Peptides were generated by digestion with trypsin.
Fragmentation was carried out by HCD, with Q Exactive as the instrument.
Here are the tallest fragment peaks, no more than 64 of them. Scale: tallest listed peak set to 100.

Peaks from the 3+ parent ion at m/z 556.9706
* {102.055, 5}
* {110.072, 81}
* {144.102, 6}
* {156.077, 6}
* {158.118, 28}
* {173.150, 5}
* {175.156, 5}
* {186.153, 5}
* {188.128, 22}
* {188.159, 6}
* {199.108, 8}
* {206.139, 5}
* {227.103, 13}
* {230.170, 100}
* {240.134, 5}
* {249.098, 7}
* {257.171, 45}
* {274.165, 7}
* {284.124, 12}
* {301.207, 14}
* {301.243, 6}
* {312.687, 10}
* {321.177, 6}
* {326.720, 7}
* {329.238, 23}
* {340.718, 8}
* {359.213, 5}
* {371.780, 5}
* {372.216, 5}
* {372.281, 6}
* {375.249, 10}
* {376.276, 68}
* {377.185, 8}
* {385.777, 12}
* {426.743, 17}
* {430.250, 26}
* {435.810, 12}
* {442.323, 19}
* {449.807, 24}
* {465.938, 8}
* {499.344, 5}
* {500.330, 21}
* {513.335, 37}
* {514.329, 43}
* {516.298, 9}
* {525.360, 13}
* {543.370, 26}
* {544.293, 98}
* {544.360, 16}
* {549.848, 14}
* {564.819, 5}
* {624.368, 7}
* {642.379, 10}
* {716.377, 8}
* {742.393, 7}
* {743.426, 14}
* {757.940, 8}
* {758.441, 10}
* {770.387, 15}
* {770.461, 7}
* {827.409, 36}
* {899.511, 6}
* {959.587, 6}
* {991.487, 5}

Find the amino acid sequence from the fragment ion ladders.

In neutral form, the 3+ precursor at m/z 556.9706 has a mass of 1667.890 Da.

y series, C-terminal residue first, counted from water plus a proton (19.018):
y1 376.276: +357.258 = K(+229.16)
y2 513.335: +137.059 = H
y3 642.379: +129.044 = E
y4 743.426: +101.047 = T
y? 899.511: +156.085 = a gap (could be R, or G + V, in either order)
Interval from the last y ion to the full peptide (MH+): 769.39 = an unresolved gap

The b series goes from the N-terminus, and its starting value is a proton (1.007):
b1 301.207: +300.200 = A with the terminal +229.16
b2 430.250: +129.043 = E
b3 544.293: +114.043 = N
b5 770.387: +226.094 = a gap (could be E + P, in either order)
b6 827.409: +57.022 = G

Across the two ladders, b 827.409 to the complement of y 743.426: 99.07 = V

The steps fix [TMT6plex]-AEN(226.094 Da)GVTEHK[TMT6plex], where a mass stands for residues that they leave open.

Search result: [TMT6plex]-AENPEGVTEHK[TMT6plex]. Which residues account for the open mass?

The gap of 226.094 is PE, calculated 226.095.
Total: 1667.888 Da calculated, 1667.890 Da from the precursor.

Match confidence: 0.99
Peak identities: y1 +K[TMT6plex] (376.276); y2 +H (513.335); y2²⁺ (257.171); y3 +E (642.379); y4 +T (743.426); y4²⁺ (372.216); y6 +GV (899.511); b1 +[TMT6plex]-A (301.207); b2 +E (430.250); b3 +N (544.293); b5 +PE (770.387); b6 +G (827.409); y3-H2O (624.368); y3-H2O²⁺ (312.687); a3 (516.298); a5 (742.393); internal PE-CO (199.108); internal PE (227.103); internal PEG (284.124); E immonium (102.055); H immonium (110.072); whole tag (230.170)